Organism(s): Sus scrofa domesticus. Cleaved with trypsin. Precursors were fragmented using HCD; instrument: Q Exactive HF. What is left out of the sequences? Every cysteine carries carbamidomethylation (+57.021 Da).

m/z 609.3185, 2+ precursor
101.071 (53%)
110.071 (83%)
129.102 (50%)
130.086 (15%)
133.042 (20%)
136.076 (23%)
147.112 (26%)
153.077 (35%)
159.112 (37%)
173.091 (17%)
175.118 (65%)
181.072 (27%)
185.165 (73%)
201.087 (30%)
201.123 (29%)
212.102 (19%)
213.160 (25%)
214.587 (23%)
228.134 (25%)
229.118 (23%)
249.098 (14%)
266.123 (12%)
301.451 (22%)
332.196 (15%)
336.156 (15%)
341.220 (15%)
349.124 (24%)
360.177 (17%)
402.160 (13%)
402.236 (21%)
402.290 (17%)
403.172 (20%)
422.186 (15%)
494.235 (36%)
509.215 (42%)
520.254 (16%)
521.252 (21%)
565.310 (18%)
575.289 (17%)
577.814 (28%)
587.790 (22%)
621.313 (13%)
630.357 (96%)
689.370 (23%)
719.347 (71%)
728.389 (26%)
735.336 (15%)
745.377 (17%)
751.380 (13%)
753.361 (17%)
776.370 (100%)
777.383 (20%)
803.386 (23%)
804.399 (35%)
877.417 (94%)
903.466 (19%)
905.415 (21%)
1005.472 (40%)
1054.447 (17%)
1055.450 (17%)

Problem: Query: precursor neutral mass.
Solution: It is 1216.622 Da, since (m/z − 1.00728) × 2 gives that value.

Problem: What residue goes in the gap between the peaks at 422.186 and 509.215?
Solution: The spacing comes out at 87.029. That corresponds to serine (S), residue mass 87.032.

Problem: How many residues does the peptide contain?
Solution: Its length is 11 residues.

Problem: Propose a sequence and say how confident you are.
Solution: LVQTGPLSSCR
Probability correct: 0.99

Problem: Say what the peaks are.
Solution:
- imm Q, 101.07
- imm C(cam), 133.04
- y1, 175.12
- a2, 185.17
- b2, 213.16
- b3, 341.22
- y6^2, 360.18
- y3, 422.19
- y9-H2O^2, 494.24
- y4, 509.22
- y6, 719.35
- y7, 776.37
- y8, 877.42
- y9, 1005.47